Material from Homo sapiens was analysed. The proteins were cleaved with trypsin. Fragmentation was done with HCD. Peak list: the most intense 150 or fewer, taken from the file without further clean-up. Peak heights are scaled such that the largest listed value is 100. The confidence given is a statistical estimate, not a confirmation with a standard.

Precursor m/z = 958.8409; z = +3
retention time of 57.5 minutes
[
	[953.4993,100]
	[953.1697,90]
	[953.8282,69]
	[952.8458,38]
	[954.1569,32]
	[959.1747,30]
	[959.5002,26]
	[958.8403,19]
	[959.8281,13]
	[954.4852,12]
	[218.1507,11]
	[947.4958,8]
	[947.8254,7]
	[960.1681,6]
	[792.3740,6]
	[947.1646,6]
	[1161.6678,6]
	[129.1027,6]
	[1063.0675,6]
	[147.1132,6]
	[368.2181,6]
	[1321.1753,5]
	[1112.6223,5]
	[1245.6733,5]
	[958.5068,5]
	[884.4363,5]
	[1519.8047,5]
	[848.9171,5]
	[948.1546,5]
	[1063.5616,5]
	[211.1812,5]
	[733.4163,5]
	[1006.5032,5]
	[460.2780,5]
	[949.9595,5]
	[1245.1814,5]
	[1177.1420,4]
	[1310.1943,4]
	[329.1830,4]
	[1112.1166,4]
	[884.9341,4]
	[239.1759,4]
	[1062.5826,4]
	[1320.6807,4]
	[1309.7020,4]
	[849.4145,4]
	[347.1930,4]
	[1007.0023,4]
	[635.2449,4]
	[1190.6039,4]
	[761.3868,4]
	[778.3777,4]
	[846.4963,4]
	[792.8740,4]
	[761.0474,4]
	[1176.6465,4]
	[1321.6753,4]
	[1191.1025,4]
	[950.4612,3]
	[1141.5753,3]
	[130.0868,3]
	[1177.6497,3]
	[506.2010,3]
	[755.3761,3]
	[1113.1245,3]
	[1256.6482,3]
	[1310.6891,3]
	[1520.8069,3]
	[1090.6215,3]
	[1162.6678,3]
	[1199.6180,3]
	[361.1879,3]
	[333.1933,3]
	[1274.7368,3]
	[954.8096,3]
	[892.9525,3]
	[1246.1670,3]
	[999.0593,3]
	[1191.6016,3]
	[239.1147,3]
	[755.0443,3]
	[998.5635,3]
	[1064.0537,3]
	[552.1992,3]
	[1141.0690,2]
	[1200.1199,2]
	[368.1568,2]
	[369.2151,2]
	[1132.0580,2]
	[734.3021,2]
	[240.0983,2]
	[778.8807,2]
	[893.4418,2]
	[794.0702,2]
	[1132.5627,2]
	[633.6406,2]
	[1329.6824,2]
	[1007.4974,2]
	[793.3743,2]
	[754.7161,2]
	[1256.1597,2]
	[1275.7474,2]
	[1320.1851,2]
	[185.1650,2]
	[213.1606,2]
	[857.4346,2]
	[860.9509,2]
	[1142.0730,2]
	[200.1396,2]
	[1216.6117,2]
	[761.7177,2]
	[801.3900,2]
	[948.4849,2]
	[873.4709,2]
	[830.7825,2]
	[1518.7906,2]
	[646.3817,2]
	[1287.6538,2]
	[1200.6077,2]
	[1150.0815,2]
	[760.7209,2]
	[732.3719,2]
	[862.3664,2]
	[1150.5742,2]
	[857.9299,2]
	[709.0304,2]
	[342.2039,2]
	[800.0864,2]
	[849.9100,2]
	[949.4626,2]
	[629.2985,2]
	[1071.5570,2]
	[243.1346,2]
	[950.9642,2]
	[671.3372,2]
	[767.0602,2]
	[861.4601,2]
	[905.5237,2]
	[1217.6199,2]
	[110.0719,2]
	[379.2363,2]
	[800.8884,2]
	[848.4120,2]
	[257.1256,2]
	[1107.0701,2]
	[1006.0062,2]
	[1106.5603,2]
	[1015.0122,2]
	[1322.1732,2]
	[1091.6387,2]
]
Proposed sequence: QQEHEVQWLREHLAMLLSSVLEAK (99%)
Modified residues: none
Bond coverage: 18 of 23
Order not fixed by the main ion series: L9-E11, M15-L16, S19-V20
Assigned peaks: Imm-H 110.0719, y1-H2O 129.1027, y1-NH3 130.0868, y1 147.1132, int VL-CO 185.1650, y2-H2O 200.1396, int VL 213.1606, y2 218.1507, b2-H2O 239.1147, b2-NH3 240.0983, int LE 243.1346, b2 257.1256, y3-H2O 329.1830, int VLE 342.2039, y3 347.1930, b3-H2O 368.1568, y4 460.2780, b4-NH3 506.2010, b5-NH3 635.2449, y6 646.3817, b11^2 732.3719, y7 733.4163, b6-NH3 734.3021, b12-NH3^2 792.3740, b12-NH3^2 13C 792.8740, b12-NH3^2 13C2 793.3743, b12^2 800.8884, b12^2 13C 801.3900, y8 846.4963, b13-H2O^2 848.4120, b13-NH3^2 848.9171, b13-NH3^2 13C 849.4145, b13-NH3^2 13C2 849.9100, b13^2 857.4346, b13^2 13C 857.9299, b7-NH3 862.3664, y22^3 873.4709, b14-NH3^2 884.4363, b14-NH3^2 13C 884.9341, b14^2 892.9525, y16^2 905.5237, b15-H2O^2 949.4626, b15-NH3^2 949.9595, b15-NH3^2 13C 950.4612, b15-NH3^2 13C2 950.9642, p-H2O^3 952.8458, p-NH3^3 953.1697, p-NH3^3 13C 953.4993, p-NH3^3 13C2 953.8282, p-NH3^3 13C3 954.1569, p^3 958.8403, p^3 13C 959.1747, y17^2 998.5635, y17^2 13C 999.0593, b16-H2O^2 1006.0062, b16-NH3^2 1006.5032, b16-NH3^2 13C 1007.0023, b16-NH3^2 13C2 1007.4974, b16^2 1015.0122, y18^2 1062.5826, b17^2 1071.5570, y10 1090.6215, b18-NH3^2 1106.5603, b18-NH3^2 13C 1107.0701, y19^2 1112.1166, y19^2 13C 1112.6223, y19^2 13C2 1113.1245, y11 1161.6678, y11 13C 1162.6678, y20^2 1176.6465, y20^2 13C 1177.1420, y20^2 13C2 1177.6497, b20-NH3^2 1199.6180, b20-NH3^2 13C 1200.1199, y21^2 1245.1814, y21^2 13C 1245.6733, y21^2 13C2 1246.1670, b21-NH3^2 1256.1597, y12 1274.7368, y12 13C 1275.7474, y22^2 1309.7020, y22^2 13C 1310.1943, y22^2 13C2 1310.6891, b22-H2O^2 1320.1851, b22-NH3^2 1320.6807, b22-NH3^2 13C 1321.1753, b22-NH3^2 13C2 1321.6753, b22-NH3^2 13C3 1322.1732